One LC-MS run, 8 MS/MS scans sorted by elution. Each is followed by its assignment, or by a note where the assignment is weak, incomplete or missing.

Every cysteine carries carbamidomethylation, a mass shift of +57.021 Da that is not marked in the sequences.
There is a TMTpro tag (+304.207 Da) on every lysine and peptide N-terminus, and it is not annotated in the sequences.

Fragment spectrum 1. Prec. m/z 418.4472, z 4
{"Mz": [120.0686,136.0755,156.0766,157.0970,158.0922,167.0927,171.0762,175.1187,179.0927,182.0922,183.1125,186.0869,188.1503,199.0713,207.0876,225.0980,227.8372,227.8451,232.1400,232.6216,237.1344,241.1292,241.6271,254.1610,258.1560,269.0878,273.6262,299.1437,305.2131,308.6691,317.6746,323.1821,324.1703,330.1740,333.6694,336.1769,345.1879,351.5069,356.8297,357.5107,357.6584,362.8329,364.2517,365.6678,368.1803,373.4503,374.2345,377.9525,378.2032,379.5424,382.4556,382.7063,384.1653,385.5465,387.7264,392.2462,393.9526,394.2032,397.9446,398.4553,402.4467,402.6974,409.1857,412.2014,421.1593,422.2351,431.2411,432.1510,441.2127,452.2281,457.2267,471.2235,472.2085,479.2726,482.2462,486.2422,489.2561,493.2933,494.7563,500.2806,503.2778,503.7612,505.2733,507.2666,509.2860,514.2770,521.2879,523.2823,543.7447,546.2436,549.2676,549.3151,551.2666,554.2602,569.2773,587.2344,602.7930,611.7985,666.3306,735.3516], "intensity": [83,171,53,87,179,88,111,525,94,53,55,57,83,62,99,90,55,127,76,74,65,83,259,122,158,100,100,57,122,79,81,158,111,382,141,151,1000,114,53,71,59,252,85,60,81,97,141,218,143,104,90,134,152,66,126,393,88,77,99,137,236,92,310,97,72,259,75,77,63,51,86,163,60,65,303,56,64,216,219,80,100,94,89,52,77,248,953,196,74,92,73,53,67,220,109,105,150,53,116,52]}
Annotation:
345.1879 → y3-CH4SO
521.2879 → b2
175.1187 → y1
392.2462 → b1
409.1857 → y3
482.2462 → y4-CH4SO
422.2351 → b5-H3PO4 2+
241.6271 → y4-CH4SO 2+
514.2770 → b7-H3PO4 2+
402.4467 → prec-CH4SO 4+
554.2602 → b7-H2O 2+
493.2933 → a2
158.0922 → y1-NH3
471.2235 → b5 2+
258.1560 → y2-CH4SO
384.1653 → y9 3+
333.6694 → y6-CH4SO 2+
387.7264 → b4 2+
305.2131 → tag ion
666.3306 → y6-CH4SO
569.2773 → y5-CH4SO
273.6262 → y4 2+
503.2778 → b2-H2O
402.6974 → prec-CH4SO 4+ M+1
546.2436 → y4
393.9526 → prec-H3PO4 4+
364.2517 → a1
394.2032 → prec-H3PO4 4+ M+1
421.1593 → internal PRS(ph)
365.6678 → y6 2+
Top hit: SEPRS(ph)PSHSM(ox)R [good]; or SEPRSPS(ph)HSM(ox)R [speculative]
Too few site-determining ions to place the modification firmly.
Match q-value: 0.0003 | Taxon: Homo sapiens | Measured neutral mass: 1669.760 Da | Order taken from the database: P3-R4, P6-S7, S9-M10

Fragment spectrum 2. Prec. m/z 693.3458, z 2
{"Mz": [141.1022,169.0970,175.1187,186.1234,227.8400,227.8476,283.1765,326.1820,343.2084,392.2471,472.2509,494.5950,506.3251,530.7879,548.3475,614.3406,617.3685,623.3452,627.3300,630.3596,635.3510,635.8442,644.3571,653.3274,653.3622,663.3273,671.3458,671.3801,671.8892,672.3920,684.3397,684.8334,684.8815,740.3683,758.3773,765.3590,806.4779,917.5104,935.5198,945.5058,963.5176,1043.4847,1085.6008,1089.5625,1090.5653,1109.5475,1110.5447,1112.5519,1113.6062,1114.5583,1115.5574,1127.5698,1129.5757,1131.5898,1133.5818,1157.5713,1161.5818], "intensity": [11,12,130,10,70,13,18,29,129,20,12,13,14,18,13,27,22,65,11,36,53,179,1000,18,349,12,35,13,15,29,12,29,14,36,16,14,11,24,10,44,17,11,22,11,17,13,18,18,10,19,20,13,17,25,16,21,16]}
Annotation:
644.3571 → prec-H3PO4 2+
175.1187 → y1
343.2084 → y3
945.5058 → b6-H3PO4
740.3683 → y7-H3PO4
671.3458 → y6
684.8334 → prec-NH3 2+
326.1820 → y3-NH3
617.3685 → b3-H3PO4
392.2471 → b1
548.3475 → b2
684.3397 → prec-H2O 2+
472.2509 → y4
169.0970 → internal PA
141.1022 → internal PA-CO
1043.4847 → b6
1113.6062 → b8-H3PO4
Top hit: SRS(ph)AQEPAR [firm]
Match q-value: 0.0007 | Taxon: Homo sapiens | Measured neutral mass: 1384.677 Da | Order taken from the database: A4-Q5, P7-A8

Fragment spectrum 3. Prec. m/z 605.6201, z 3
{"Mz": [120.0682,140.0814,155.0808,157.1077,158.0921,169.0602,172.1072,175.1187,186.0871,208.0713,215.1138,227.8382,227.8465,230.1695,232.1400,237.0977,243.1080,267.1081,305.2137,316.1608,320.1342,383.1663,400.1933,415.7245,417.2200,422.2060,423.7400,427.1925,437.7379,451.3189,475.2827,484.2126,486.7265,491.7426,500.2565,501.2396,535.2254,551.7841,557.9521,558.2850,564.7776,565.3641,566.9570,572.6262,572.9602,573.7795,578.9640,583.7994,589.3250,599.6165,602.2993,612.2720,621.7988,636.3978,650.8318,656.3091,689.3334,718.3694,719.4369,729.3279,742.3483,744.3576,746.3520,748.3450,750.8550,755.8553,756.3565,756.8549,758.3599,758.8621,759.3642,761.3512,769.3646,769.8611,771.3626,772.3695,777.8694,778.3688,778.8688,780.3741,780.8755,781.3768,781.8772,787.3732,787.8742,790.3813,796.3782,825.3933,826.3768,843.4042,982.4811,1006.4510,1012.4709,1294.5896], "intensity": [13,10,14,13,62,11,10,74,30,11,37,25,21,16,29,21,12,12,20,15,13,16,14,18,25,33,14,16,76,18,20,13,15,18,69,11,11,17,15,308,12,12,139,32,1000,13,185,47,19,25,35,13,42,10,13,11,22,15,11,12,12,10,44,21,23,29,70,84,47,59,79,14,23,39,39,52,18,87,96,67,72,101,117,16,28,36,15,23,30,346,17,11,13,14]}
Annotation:
572.9602 → prec-H3PO4 3+
843.4042 → y9
558.2850 → b8-H3PO4 2+
437.7379 → b5-H3PO4 2+
175.1187 → y1
500.2565 → y10 2+
158.0921 → y1-NH3
746.3520 → y8
621.7988 → y12 2+
215.1138 → y2-NH3
602.2993 → y6
422.2060 → y9 2+
826.3768 → y9-NH3
186.0871 → internal GQ
232.1400 → y2
417.2200 → y4
599.6165 → prec-H2O 3+
825.3933 → y9-H2O
689.3334 → y7
475.2827 → b2-H3PO4
305.2137 → tag ion
589.3250 → b3-H3PO4
491.7426 → y10-NH3 2+
982.4811 → y10-NH3
427.1925 → internal PGSGQ
486.7265 → b5 2+
718.3694 → b4-H3PO4
400.1933 → y4-NH3
155.0808 → internal PG
484.2126 → internal PGSGQG
157.1077 → y1-H2O
650.8318 → b10-H3PO4 2+
729.3279 → y8-NH3
564.7776 → y11 2+
243.1080 → internal GQG
656.3091 → y13-H3PO4 2+
Top hit: TS(ph)NERPGSGQGQGR [good]; or T(ph)SNERPGSGQGQGR [speculative]
Too few site-determining ions to place the modification firmly.
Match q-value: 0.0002 | Taxon: Homo sapiens | Measured neutral mass: 1813.838 Da | Order taken from the database: T1-S2, G9-Q10, G11-Q12

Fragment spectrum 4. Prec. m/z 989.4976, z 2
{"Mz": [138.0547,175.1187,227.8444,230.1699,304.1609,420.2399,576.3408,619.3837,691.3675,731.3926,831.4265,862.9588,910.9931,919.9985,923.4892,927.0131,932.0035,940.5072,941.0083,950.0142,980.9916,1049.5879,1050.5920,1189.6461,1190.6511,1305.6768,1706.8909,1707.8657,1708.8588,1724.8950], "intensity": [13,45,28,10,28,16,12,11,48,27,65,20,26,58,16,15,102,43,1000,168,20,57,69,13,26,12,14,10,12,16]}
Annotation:
1050.5920 → y6 M+1
831.4265 → b5-H3PO4
1049.5879 → y6
691.3675 → b3
175.1187 → y1
940.5072 → prec-H3PO4 2+
304.1609 → y2
420.2399 → b1
1189.6461 → y8-H3PO4
576.3408 → b2
Top hit: DRDAS(ph)PSKEER [firm]
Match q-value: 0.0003 | Taxon: Homo sapiens | Measured neutral mass: 1976.981 Da | Order taken from the database: A4-S5, P6-E9

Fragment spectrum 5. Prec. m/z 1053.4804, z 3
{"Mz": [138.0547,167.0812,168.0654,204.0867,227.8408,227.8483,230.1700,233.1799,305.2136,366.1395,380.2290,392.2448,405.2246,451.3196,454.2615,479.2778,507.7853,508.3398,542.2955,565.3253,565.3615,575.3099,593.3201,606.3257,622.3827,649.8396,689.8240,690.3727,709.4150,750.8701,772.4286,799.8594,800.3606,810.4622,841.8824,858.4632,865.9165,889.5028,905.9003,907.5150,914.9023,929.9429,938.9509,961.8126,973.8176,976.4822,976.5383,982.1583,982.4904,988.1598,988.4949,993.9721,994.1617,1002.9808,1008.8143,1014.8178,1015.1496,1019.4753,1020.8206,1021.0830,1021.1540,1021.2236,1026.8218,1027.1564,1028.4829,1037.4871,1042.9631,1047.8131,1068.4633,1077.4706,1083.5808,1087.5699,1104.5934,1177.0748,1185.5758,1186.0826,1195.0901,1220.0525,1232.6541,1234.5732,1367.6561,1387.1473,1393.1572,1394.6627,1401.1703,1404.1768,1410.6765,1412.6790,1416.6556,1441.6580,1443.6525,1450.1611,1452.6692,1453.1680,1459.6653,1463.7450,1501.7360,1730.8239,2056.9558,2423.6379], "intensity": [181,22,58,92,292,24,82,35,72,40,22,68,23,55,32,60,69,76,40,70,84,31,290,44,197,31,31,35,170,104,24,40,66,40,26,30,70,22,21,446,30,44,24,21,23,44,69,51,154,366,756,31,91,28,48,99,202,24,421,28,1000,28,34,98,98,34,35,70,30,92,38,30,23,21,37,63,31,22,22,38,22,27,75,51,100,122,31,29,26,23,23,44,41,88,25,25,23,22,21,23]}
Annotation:
1021.1540 → prec-H3PO4 3+ M+1
907.5150 → y7
1020.8206 → prec-H3PO4 3+
593.3201 → b3
622.3827 → y4
709.4150 → y5
750.8701 → b12-H3PO4 2+
1077.4706 → b17-H3PO4 2+
565.3615 → y3
508.3398 → y2
305.2136 → tag ion
565.3253 → a3
1047.8131 → prec-NH3 3+
865.9165 → b14-H3PO4 2+
507.7853 → b7 2+
976.5383 → y8-H3PO4
392.2448 → b1
800.3606 → b12 2+ M+1
479.2778 → b2
451.3196 → y1
929.9429 → b15-H3PO4 2+
606.3257 → b9-H3PO4 2+
542.2955 → b8-H3PO4 2+
799.8594 → b12 2+
810.4622 → y6
1083.5808 → b8-H3PO4
1234.5732 → y21-H3PO4 2+
1042.9631 → b16 2+
690.3727 → b4
454.2615 → y7 2+
649.8396 → b10-H3PO4 2+
575.3099 → b3-H2O
993.9721 → b16-H3PO4 2+
689.8240 → b10-H2O 2+
858.4632 → b6
914.9023 → b14 2+
1459.6653 → y11
1441.6580 → y11-H2O
1104.5934 → y9-H3PO4
889.5028 → y7-H2O
1730.8239 → b14-H3PO4
1232.6541 → y10-H3PO4
905.9003 → b14-H2O 2+
Top hit: SSNPPARS(ph)QSSDTEQQS(ph)PTSGGGK [firm]
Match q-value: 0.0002 | Taxon: Homo sapiens | Measured neutral mass: 3157.419 Da | Order taken from the database: P5-A6, S8-D12

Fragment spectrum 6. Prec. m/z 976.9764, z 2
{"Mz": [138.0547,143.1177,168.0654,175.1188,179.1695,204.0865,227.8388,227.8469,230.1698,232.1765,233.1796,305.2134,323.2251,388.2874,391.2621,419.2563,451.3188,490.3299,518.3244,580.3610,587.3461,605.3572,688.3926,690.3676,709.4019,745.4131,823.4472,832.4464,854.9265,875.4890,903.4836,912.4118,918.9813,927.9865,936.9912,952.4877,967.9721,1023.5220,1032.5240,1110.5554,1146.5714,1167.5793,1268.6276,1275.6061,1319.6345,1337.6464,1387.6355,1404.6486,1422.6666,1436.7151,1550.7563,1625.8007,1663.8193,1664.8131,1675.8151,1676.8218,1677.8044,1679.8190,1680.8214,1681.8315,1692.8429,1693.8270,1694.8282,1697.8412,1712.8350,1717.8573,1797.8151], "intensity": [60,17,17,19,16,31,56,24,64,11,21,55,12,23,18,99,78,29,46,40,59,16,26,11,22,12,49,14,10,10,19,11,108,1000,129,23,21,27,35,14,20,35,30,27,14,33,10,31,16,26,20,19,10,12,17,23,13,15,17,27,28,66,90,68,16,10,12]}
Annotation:
927.9865 → prec-H3PO4 2+
419.2563 → b1
451.3188 → y1
587.3461 → b3-H3PO4
305.2134 → tag ion
823.4472 → y4
518.3244 → b2
580.3610 → y2
1167.5793 → y8
1032.5240 → b8-H3PO4
1337.6464 → y10-H3PO4
1404.6486 → b11-H3PO4
1268.6276 → y9
490.3299 → a2
1023.5220 → y6
1275.6061 → b10-H3PO4
1436.7151 → y11-H3PO4
688.3926 → b4-H3PO4
952.4877 → y5
709.4019 → y3
967.9721 → prec-H2O 2+
1146.5714 → b9-H3PO4
903.4836 → b7-H3PO4
391.2621 → a1
1110.5554 → y7
832.4464 → b6-H3PO4
745.4131 → b5-H3PO4
912.4118 → b6-H2O
Top hit: NVS(ph)TGSAENEEK [fair]; or NVST(ph)GSAENEEK [speculative]
Too few site-determining ions to place the modification firmly.
Taxon: Homo sapiens | Measured neutral mass: 1951.938 Da

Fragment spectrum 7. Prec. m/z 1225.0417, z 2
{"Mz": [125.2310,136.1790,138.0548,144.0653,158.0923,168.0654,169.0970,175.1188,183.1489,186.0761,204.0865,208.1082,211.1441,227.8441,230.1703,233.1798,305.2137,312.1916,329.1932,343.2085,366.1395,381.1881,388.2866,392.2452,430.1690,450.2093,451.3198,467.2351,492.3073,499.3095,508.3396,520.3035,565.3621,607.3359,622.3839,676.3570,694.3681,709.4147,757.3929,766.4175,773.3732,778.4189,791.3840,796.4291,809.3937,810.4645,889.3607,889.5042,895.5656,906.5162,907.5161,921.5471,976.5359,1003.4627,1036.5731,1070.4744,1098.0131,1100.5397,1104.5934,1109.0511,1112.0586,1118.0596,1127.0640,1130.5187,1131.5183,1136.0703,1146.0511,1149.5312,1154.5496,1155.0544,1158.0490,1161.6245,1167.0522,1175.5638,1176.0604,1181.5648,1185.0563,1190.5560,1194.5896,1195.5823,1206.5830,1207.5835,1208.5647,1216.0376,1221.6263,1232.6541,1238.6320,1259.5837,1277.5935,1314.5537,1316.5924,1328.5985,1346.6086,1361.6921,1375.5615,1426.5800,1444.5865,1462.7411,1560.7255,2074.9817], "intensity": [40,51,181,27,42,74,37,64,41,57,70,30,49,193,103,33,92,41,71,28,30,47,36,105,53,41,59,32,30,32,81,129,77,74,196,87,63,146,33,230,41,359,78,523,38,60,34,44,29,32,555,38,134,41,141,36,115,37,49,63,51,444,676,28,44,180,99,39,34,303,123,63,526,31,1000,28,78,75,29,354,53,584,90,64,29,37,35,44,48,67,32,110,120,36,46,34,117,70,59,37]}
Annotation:
1176.0604 → prec-H3PO4 2+
907.5161 → y7
622.3839 → y4
709.4147 → y5
976.5359 → y8-H3PO4
520.3035 → b2
1444.5865 → b10-H3PO4
392.2452 → b1
305.2137 → tag ion
676.3570 → b4-H3PO4
508.3396 → y2
791.3840 → b5-H3PO4
565.3621 → y3
607.3359 → b3
1462.7411 → y12-H3PO4
1216.0376 → prec-H2O 2+
810.4645 → y6
451.3198 → y1
1560.7255 → y12
1104.5934 → y9-H3PO4
1277.5935 → b9-H3PO4
1375.5615 → b9
889.5042 → y7-H2O
1149.5312 → b8-H3PO4
1232.6541 → y10-H3PO4
1361.6921 → y11-H3PO4
889.3607 → b5
492.3073 → a2
Top hit: SQSS(ph)DTEQQS(ph)PTSGGGK [fair]; or SQSSDT(ph)EQQS(ph)PTSGGGK [speculative]
Too few site-determining ions to place the modification firmly.
Taxon: Homo sapiens | Measured neutral mass: 2448.069 Da

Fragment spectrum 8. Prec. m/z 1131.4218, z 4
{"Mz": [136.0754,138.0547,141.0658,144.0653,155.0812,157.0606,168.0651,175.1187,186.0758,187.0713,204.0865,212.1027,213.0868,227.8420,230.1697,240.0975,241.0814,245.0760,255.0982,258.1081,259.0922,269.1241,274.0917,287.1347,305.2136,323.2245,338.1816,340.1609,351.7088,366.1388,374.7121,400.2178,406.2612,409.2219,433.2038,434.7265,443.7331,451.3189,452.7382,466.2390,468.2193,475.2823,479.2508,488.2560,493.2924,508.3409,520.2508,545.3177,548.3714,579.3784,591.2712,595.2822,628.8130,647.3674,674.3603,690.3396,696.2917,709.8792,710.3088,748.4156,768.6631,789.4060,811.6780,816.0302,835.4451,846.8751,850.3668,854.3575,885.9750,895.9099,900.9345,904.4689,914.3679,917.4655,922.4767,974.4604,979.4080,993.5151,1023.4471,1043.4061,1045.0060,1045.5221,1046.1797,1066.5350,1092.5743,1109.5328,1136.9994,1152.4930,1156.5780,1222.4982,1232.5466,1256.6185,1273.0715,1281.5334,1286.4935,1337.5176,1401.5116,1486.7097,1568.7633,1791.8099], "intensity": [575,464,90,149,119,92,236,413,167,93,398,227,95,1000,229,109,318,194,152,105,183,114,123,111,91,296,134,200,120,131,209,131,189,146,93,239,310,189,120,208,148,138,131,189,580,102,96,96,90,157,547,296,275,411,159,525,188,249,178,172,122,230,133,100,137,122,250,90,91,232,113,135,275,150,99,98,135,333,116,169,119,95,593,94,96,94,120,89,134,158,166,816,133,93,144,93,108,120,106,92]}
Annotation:
493.2924 → b2
136.0754 → Imm-Y
175.1187 → y1
647.3674 → b4
993.5151 → b8
595.2822 → y4
914.3679 → y7
850.3668 → y7-CH4SO
466.2390 → y3
406.2612 → b1
710.3088 → y5
748.4156 → b5
1043.4061 → y8
1222.4982 → y11-CH4SO
1286.4935 → y11
475.2823 → b2-H2O
835.4451 → b6
904.4689 → b7-H2O
979.4080 → y8-CH4SO
338.1816 → y2
1156.5780 → b9
1401.5116 → y12
922.4767 → b7
1337.5176 → y12-CH4SO
305.2136 → tag ion
Top hit: TSPGTSSAYTS(ph)DS(ph)PGSYHNEEDEEEDGGEEGM(ox)DEQYR [speculative]; or TSPGTSSAYTSDS(ph)PGS(ph)YHNEEDEEEDGGEEGM(ox)DEQYR [speculative]; or TSPGTSSAYT(ph)SDS(ph)PGSYHNEEDEEEDGGEEGM(ox)DEQYR [speculative]; or TSPGTSSAYTS(ph)DSPGS(ph)YHNEEDEEEDGGEEGM(ox)DEQYR [speculative]
Too few site-determining ions to place the modification firmly.
Measured neutral mass: 4521.658 Da

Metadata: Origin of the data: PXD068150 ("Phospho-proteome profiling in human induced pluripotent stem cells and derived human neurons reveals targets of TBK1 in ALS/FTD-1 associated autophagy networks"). Species of origin: Homo sapiens. The study identifies TBK1 phosphorylation targets linked to ALS/FTD by comparing isogenic induced pluripotent stem cell lines with different TBK1 genotypes, both as proliferating stem cells and as induced excitatory neurons. Samples were multiplexed with TMTpro 18-plex labels and analysed by phosphoproteomics normalised to protein abundance. Conditions of this sample: method: TMTpro 18-plex, Orbitrap HCD MS2. Digest: trypsin. Fragmentation: HCD.